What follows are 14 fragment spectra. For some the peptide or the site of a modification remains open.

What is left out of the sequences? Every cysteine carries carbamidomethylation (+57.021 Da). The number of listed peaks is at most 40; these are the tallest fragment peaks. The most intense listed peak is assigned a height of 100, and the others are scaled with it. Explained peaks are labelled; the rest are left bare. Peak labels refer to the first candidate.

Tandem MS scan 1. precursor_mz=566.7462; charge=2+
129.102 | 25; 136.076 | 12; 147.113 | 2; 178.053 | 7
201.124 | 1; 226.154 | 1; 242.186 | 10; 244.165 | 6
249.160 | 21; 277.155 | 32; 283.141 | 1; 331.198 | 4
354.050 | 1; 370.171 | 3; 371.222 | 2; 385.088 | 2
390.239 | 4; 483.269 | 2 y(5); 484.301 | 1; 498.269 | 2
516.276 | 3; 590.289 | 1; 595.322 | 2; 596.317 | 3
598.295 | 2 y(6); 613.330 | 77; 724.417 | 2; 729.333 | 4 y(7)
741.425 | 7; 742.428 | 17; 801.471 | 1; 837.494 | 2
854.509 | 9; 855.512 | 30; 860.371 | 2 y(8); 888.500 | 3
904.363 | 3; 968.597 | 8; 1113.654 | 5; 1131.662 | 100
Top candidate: AGGSMMDGPGPR
Chance of being right: 80%
Not ruled out: none

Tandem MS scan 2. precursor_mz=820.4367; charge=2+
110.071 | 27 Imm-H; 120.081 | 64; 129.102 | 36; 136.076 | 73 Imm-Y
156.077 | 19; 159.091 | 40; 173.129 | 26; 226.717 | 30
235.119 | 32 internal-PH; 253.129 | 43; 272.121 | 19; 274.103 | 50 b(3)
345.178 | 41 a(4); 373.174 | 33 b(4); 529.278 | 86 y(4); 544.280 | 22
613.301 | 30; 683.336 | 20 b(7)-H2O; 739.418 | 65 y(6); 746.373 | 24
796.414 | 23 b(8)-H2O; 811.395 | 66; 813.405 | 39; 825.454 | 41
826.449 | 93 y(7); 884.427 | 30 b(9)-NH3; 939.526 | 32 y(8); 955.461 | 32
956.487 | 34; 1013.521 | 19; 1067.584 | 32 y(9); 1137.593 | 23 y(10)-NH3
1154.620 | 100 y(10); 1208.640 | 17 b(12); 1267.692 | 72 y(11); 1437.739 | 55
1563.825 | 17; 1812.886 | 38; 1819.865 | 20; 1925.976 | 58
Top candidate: TDGVLSQLSPLPHLY
Chance of being right: 99%
Not ruled out: none

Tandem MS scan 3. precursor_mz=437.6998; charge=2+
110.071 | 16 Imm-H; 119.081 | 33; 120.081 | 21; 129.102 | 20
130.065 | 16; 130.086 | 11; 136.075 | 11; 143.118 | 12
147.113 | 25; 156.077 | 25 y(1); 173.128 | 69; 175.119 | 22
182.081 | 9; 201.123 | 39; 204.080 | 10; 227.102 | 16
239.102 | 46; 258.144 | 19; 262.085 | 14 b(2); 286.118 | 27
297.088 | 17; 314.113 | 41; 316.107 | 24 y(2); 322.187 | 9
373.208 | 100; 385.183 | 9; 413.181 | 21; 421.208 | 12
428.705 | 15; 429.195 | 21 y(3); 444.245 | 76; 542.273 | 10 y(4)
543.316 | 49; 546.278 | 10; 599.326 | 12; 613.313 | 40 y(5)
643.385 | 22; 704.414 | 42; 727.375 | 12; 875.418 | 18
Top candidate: TCAILCH
Chance of being right: 90%
Not ruled out: none

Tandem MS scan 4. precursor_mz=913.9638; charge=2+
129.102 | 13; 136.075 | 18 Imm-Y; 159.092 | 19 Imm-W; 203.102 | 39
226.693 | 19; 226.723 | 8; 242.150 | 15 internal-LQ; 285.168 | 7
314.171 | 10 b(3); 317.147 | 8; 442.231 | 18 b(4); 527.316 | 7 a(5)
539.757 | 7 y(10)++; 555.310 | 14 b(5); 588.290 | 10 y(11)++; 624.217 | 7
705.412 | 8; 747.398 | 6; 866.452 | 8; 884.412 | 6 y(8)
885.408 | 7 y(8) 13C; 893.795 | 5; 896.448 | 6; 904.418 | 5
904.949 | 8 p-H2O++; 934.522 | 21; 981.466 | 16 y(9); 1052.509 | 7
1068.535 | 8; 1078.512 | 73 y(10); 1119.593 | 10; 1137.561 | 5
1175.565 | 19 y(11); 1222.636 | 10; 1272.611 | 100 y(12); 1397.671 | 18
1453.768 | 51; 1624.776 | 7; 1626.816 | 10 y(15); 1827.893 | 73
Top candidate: AELQLPPPPPPGHYGAW
Chance of being right: 99%
Not ruled out: none

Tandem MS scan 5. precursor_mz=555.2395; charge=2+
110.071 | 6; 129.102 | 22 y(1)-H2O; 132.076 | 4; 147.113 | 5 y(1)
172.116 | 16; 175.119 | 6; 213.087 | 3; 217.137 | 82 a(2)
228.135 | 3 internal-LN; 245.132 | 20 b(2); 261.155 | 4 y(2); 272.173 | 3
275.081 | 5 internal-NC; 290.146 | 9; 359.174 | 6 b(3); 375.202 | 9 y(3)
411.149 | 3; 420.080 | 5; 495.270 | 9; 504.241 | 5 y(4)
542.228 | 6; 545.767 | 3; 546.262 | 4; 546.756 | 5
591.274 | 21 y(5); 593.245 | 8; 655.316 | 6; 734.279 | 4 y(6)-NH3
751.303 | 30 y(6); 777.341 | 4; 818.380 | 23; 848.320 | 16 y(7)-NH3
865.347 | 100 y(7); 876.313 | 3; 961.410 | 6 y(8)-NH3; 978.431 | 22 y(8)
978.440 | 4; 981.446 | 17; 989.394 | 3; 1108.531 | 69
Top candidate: MLNCSENNK
Chance of being right: 99%
Not ruled out: none

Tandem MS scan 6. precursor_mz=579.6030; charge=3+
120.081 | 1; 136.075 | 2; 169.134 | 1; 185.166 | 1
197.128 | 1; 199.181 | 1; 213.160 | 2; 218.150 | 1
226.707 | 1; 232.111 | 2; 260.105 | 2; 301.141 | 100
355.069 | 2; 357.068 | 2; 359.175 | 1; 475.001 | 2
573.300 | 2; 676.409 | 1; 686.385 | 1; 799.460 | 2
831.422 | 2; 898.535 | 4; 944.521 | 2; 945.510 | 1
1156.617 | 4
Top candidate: no confident match

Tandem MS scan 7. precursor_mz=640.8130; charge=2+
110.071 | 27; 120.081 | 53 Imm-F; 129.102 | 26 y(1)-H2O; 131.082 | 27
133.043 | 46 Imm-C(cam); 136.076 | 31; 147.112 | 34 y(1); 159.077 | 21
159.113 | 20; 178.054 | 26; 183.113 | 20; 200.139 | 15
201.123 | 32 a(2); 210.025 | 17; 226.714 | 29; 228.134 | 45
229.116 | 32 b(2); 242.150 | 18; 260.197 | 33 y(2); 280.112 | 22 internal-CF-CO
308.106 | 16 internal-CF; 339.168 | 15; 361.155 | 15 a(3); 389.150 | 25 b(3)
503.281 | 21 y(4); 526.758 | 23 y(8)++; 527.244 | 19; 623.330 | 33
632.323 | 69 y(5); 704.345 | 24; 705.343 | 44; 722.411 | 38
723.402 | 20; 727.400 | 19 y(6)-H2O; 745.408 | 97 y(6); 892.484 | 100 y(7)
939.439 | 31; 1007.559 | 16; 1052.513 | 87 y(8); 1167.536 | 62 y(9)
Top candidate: LN[+0.9840]CFLEQDLK
Chance of being right: 99%
Not ruled out: none

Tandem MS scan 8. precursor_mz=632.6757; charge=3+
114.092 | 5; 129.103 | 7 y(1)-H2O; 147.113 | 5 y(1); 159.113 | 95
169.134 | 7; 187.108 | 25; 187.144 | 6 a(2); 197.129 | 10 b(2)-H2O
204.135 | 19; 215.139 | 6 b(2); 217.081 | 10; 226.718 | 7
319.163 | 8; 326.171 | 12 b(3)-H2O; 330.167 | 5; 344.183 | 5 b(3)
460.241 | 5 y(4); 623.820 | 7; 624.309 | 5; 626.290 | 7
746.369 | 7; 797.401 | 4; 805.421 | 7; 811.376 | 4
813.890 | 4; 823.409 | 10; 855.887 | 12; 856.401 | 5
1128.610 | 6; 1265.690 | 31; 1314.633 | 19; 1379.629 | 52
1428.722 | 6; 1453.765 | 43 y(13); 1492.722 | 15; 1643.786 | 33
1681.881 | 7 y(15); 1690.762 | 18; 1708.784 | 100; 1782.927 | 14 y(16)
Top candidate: LTEVPVEPVLTVHPESK, carrying a sodium ion in place of a proton (+21.982 Da) at an undetermined site
Chance of being right: 40%
Not ruled out: none

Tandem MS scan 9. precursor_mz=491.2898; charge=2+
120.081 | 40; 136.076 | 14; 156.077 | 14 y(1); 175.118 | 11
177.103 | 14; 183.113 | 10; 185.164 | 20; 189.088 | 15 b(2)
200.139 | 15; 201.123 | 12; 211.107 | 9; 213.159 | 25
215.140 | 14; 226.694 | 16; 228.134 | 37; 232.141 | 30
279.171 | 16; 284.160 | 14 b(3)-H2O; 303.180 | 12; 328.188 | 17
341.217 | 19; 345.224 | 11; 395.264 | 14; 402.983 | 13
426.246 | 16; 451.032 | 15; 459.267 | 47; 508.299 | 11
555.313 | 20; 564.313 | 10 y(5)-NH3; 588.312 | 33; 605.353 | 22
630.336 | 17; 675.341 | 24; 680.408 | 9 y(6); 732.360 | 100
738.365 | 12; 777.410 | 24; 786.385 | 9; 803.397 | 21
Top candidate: TSLVQLLAH
Chance of being right: 70%
Not ruled out: none

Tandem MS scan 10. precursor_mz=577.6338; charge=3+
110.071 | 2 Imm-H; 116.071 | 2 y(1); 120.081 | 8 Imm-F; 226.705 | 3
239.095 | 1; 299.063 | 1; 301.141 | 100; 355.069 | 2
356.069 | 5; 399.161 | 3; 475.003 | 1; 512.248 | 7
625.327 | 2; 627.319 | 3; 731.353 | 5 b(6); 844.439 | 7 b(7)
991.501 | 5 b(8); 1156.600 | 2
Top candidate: FFHLADLFLSSSHLP
Chance of being right: 90%
Not ruled out: none

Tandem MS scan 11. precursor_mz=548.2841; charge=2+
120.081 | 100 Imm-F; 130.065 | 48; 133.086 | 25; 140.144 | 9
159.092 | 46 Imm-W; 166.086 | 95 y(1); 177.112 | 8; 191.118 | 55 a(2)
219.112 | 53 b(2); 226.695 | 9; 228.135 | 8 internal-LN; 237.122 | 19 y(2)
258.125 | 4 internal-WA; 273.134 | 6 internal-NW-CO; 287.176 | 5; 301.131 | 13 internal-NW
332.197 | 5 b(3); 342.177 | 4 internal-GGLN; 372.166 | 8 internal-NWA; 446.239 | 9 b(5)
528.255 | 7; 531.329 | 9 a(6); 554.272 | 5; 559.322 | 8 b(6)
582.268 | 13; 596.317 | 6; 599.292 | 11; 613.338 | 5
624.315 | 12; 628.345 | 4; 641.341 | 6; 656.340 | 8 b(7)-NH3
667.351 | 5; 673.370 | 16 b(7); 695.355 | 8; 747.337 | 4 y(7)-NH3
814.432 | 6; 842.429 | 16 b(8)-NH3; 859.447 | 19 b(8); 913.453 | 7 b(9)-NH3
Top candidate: AFLGGLNWAF
Chance of being right: 99%
Not ruled out: none

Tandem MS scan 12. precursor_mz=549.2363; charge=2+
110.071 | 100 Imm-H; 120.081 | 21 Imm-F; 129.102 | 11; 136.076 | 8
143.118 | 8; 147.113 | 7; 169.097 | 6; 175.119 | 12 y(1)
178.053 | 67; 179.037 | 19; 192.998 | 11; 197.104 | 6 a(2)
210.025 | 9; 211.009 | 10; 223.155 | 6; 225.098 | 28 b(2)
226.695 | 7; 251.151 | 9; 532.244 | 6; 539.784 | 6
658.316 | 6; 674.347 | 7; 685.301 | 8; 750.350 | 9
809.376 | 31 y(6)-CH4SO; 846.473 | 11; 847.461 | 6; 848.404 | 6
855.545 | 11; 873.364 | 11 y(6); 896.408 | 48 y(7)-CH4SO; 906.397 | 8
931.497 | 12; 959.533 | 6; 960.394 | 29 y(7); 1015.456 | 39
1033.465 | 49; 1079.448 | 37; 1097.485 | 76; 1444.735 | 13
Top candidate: HSSM[+15.9949]FWMR
Chance of being right: 30%
Not ruled out: HSSMFWM[+15.9949]R, 15%

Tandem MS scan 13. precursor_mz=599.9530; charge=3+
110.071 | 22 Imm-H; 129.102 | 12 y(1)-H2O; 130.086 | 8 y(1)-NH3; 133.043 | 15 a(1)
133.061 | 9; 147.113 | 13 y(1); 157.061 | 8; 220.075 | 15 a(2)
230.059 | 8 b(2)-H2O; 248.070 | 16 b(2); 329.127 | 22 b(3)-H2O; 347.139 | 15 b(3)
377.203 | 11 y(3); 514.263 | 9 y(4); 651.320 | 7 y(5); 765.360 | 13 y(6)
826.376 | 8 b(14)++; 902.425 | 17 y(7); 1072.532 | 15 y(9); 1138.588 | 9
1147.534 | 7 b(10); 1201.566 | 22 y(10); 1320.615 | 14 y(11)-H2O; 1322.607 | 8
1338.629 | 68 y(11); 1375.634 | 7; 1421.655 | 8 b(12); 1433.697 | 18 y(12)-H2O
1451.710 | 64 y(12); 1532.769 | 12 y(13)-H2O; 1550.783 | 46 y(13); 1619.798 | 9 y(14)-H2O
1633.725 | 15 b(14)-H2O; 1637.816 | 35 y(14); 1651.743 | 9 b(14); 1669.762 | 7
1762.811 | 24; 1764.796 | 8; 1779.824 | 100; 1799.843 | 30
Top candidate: CSVLHEGLHNHHTEK
Chance of being right: 99%
Not ruled out: none

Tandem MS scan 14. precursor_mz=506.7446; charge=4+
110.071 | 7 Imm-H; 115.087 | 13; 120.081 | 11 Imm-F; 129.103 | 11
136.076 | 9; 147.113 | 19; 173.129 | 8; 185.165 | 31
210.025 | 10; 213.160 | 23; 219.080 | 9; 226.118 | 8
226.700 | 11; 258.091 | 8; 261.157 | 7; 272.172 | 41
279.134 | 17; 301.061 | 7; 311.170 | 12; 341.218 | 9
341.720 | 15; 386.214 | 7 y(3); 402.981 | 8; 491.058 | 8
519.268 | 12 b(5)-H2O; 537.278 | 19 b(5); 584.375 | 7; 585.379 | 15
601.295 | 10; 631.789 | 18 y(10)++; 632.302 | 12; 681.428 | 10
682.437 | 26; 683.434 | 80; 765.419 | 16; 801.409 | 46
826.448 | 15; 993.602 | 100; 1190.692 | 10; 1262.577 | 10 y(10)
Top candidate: HQLSAPQPCFTFSHPNR
Chance of being right: 40%
Not ruled out: none

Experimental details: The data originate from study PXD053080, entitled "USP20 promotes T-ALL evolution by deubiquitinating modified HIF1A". Biological source: Homo sapiens. Cleaved with trypsin. Spectra were acquired on Orbitrap Exploris 480. Charge deconvolution was applied to those fragments whose charge was readable.